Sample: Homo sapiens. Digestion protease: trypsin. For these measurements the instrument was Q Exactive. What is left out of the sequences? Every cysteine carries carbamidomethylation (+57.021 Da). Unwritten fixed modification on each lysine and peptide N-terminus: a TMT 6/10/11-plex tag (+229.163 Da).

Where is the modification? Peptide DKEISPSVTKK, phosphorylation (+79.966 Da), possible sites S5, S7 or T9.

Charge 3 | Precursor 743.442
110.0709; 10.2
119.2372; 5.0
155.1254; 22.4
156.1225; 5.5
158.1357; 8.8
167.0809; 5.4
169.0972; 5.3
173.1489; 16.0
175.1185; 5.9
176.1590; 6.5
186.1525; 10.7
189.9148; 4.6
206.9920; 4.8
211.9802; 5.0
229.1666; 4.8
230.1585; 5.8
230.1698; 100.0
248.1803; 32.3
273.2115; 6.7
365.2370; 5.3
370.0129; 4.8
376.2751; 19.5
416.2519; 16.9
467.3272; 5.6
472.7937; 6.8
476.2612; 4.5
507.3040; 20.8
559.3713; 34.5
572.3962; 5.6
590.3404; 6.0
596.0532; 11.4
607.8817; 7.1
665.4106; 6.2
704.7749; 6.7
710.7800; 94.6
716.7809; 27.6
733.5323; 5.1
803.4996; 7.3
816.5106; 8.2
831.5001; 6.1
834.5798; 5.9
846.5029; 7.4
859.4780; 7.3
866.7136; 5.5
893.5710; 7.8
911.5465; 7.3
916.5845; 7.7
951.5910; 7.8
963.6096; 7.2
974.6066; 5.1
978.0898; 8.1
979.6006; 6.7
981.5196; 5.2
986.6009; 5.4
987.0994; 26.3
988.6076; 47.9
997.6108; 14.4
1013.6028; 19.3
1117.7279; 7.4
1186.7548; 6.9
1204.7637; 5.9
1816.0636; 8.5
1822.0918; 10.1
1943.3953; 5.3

S5 bears the modification, and the peptide is DKEIS(ph)PSVTKK. Supporting ion data: y6++ at 559.3713 and y6+ at 1117.7279. Fit: S5, not S7. The evidence from y6++ at 559.3713, y3+ at 834.5798 and y6+ at 1117.7279 fits S5 and not T9.

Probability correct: 0.99
Peak annotations:
* 230.1698 = intact tag
* 376.2751 = y1+
* 416.2519 = b3++
* 467.3272 = y4++
* 472.7937 = b4++
* 507.3040 = b5-H3PO4++
* 559.3713 = y6++
* 710.7800 = precursor-H3PO4+++
* 733.5323 = y2+
* 803.4996 = a3+
* 831.5001 = b3+
* 834.5798 = y3+
* 893.5710 = y10-H3PO4++
* 1013.6028 = b5-H3PO4+
* 1117.7279 = y6+
* 1186.7548 = y7-H3PO4+